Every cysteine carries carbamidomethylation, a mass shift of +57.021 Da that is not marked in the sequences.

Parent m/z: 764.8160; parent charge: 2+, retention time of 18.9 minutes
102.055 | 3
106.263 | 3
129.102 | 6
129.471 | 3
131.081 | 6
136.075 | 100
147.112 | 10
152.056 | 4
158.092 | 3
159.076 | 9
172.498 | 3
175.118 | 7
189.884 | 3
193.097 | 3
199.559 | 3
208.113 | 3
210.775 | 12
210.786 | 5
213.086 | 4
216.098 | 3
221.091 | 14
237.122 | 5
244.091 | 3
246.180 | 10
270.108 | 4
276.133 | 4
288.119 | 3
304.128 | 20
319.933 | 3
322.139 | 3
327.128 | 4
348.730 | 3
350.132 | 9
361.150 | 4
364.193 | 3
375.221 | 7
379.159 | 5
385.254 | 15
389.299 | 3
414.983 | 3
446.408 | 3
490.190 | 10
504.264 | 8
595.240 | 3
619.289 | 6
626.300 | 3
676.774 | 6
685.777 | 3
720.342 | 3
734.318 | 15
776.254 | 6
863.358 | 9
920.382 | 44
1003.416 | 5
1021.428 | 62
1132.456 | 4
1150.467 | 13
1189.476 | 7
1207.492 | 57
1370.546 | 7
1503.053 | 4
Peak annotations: y1 = 147.112, y2 = 246.180, y3 = 375.221, y4 = 504.264, y5 = 619.289, y6 = 734.318, y7 = 863.358, y8 = 920.382, y9 = 1021.428, y10 = 1150.467, y11 = 1207.492, y12 = 1370.546, y12++ = 685.777, b2 = 159.076, b3 = 322.139, b4 = 379.159, y1-H2O = 129.102, y9-H2O = 1003.416, y10-H2O = 1132.456, y11-H2O = 1189.476, y11-H2O++ = 595.240, y12-H2O++ = 676.774, b3-H2O = 304.128, b4-H2O = 361.150, b5-H2O = 490.190, a2 = 131.081, int. YG-CO = 193.097, int. YG = 221.091, int. GET-H2O = 270.108, int. GET = 288.119, int. YGE = 350.132, immonium E = 102.055, immonium Y = 136.075
What it could be:
* GTYGETGEDDEEVK [very high]
Mass error: -2.5 ppm; Intensity explained: 80%; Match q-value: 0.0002; Source protein: Reticulocalbin-3 (LOC116294961, A0A6P8HQ76)

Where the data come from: Species of origin: Actinia fragacea. Sample details: extract: SDT buffer protein extract, trypsin digest. The enzyme used for digestion was trypsin. The peptides were measured on Q Exactive HF.